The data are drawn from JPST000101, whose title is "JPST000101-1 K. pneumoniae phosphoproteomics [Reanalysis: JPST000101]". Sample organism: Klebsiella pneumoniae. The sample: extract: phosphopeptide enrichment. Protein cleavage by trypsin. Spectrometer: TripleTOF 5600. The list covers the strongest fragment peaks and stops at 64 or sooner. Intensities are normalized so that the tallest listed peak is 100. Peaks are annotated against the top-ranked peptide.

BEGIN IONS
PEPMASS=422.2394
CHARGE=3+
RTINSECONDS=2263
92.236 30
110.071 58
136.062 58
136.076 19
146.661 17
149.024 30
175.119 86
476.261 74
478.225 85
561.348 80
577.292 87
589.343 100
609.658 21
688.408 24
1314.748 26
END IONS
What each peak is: 175.119 [y1] | 478.225 [y4] | 577.292 [y5] | 476.261 [b4] | 589.343 [b5] | 688.408 [b6] | 561.348 [a5] | 136.076 [Imm-Y]
Interpretation: RVGYLVVSTDR [0.99]
Mods: none | Molecular formula: C55H93N17O17 | Monoisotopic mass: 1263.6935 Da | Precursor error: +2.2 ppm | Share of listed intensity explained: 70% | Source protein: ATP synthase gamma chain (atpG, A6TG37) | Species: Klebsiella pneumoniae